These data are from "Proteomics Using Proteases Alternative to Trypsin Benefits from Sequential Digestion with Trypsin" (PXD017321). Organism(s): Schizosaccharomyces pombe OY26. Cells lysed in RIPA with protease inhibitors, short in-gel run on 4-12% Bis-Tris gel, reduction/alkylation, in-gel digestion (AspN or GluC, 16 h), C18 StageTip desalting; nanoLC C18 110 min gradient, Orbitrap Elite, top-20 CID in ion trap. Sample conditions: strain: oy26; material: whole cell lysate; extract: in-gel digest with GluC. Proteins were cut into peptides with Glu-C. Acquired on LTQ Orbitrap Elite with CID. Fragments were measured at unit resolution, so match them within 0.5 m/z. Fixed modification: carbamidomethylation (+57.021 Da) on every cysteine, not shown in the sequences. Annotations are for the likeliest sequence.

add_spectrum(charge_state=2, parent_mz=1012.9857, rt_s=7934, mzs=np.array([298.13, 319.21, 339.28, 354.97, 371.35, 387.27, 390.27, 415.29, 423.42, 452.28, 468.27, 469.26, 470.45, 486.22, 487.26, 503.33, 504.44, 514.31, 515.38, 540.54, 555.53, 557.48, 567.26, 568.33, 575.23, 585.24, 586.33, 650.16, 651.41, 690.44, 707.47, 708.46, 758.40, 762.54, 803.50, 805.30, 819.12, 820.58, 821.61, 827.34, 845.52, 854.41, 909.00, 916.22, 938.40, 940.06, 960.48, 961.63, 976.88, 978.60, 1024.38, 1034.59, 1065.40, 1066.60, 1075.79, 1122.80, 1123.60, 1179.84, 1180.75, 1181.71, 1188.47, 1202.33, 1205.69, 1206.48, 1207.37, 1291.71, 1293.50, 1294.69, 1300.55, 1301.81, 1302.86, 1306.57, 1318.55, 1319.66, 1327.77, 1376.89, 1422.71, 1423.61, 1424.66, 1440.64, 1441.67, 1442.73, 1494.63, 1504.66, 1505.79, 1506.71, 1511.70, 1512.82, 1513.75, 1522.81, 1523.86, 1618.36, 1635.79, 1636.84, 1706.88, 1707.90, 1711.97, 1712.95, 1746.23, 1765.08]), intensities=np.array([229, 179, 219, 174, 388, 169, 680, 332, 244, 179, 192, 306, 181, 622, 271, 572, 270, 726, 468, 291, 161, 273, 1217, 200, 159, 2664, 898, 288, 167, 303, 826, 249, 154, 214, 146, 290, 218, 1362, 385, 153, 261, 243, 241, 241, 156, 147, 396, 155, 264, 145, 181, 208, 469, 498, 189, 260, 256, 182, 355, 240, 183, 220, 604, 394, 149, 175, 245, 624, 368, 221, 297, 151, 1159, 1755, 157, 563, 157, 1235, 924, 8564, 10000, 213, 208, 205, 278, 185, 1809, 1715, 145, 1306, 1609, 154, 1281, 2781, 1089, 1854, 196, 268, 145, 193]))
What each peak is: y13+ = 1440.64, b6+ = 585.24, y14+ = 1511.70, y14+ M+1 = 1512.82, y8+ = 820.58, b14+ = 1522.81, b15+ = 1635.79, y13-NH3+ = 1423.61, b6-H2O+ = 567.26, b12+ = 1318.55, b16+ = 1706.88, y13-NH3+ M+1 = 1424.66, b6+ M+1 = 586.33, y7+ = 707.47, b5+ = 514.31, y4+ = 390.27, b11+ = 1205.69, y5+ = 503.33, y10+ = 1065.40, b9+ = 960.48, y8+ M+1 = 821.61, b12-H2O+ = 1300.55, y11+ = 1180.75, y7-NH3+ = 690.44, y6+ = 650.16, b14-NH3+ = 1505.79, a6+ = 557.48, b8+ = 845.52, y7+ M+1 = 708.46, y11+ M+1 = 1181.71, b14-H2O+ = 1504.66, b6-H2O+ M+1 = 568.33, b14-NH3+ M+1 = 1506.71, b9+ M+1 = 961.63
Peptide candidates:
#1 VVDSLAPYDNMLGFIAGNE - high
Formula: C90H137N21O30S
Calculated mass: 2023.9561 Da
Error: +0.4 ppm
Backbone bonds with an ion: 10 of 18
Residues the ladder does not order: V1-L5, P7-Y8, N10-M11, G17-E19